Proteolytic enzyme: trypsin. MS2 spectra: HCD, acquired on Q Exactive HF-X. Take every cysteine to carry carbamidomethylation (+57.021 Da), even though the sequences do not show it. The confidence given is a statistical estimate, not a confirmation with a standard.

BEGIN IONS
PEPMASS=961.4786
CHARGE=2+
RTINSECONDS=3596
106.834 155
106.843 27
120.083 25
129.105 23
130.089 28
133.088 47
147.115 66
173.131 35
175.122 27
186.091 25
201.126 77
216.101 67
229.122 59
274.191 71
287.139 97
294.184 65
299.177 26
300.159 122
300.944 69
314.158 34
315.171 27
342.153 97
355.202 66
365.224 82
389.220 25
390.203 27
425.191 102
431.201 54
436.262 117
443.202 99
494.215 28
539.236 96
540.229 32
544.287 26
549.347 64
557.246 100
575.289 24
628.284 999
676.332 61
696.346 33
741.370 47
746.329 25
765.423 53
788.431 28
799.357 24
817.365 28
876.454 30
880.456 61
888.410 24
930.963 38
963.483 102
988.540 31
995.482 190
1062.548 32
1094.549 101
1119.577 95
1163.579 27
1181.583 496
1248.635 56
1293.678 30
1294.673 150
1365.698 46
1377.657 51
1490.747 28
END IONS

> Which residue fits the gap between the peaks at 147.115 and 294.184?
The step is 147.069; phenylalanine (F) has residue mass 147.068 and matches it.

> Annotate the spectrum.
y_1 +K (147.115); y_2 +F (294.184); y_3 +A (365.224); y_4 +A (436.262); y_5 +I (549.347); y_7 +TD (765.423); y_8 +D (880.456); y_9 +D (995.482); y_10 +V (1094.549); y_11 +S (1181.583); y_12 +I (1294.673); y_13 +A (1365.698); b_3 +(pyro)-QMV (342.153); b_4 +T (443.202); b_5 +N (557.246); b_6 +A (628.284); b_7 +I (741.370); y_1-H2O (129.105); y_1-NH3 (130.089); y_11-H2O (1163.579); b_4-H2O (425.191); b_5-H2O (539.236); a_3 (314.158); internal-VT-CO (173.131); internal-NA (186.091); internal-VT (201.126); internal-TN (216.101); internal-DI (229.122); internal-TNA (287.139); internal-NAI (299.177); internal-DIA (300.159); internal-VTN (315.171); imm(F) (120.083)

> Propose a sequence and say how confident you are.
(pyro)-QMVTNAISVDDTDIAAFK
ID confidence: 99%
Could also be: none

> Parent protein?
Fructose-specific PTS enzymes: IIB component (levE, A0A2X0QLZ7, Brochothrix thermosphacta), residues 114 to 131.

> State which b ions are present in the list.
b3, b4, b5, b6 and b7.

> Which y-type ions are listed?
y1, y2, y3, y4, y5, y7, y8, y9, y10, y11, y12 and y13.